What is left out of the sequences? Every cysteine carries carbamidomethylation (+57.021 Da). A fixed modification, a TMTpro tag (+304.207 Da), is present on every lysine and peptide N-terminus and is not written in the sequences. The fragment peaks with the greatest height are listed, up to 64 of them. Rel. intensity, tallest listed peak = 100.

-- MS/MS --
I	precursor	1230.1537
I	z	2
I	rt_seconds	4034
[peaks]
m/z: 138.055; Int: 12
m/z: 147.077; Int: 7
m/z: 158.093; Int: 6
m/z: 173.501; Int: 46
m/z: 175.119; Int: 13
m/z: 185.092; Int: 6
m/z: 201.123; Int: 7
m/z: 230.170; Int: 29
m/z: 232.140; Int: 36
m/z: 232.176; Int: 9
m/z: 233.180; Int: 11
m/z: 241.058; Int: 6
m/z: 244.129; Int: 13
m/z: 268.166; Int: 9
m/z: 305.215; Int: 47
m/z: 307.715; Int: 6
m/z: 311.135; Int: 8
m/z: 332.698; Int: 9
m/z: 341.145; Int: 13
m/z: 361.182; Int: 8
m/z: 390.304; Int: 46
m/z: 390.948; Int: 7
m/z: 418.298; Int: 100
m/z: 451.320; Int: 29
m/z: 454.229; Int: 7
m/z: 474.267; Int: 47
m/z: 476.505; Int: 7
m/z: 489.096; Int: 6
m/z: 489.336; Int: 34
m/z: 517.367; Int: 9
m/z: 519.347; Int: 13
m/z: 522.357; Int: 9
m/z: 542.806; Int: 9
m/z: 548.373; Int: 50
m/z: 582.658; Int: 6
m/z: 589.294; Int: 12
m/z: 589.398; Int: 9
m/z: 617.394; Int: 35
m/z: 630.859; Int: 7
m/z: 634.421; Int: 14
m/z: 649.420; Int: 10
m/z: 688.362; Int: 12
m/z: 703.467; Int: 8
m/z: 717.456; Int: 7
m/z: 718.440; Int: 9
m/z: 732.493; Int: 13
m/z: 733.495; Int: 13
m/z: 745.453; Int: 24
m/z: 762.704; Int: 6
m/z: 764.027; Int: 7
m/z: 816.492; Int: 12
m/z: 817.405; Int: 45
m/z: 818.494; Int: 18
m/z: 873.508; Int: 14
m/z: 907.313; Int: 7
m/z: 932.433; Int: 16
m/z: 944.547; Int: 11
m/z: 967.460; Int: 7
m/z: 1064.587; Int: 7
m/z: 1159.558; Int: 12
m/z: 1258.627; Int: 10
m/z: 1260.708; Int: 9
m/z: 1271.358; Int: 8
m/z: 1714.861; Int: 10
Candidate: LAQQAGATGVVNIDEVDLEGR (99%)
Chemical formula: C98[13C]7H176N28[15N]2O37 | Calculated monoisotopic mass: 2458.2988 Da | Error: -2.4 ppm | Bonds covered: 17 of 20 | Neutral mass: 2458.293 Da
Interpreted peaks: b1 418.298; cleaved tag 305.215; y4 474.267; a1 390.304; y7 817.405; y2 232.140; b3 617.394; b2 489.336; b4 745.453; y8 932.433; b6 873.508; y1 175.119; y6 688.362; y5 589.294; b5 816.492; y10 1159.558; b7 944.547; y11 1258.627; y17 1714.861; a3 589.398; y3 361.182; a4 717.456; y1-NH3 158.093

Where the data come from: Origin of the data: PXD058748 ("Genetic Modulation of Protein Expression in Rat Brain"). Origin (species): Rattus norvegicus. The sample: material: whole brain. Enzyme used for proteolysis: trypsin. Spectra were acquired by HCD fragmentation; the instrument was Orbitrap Fusion.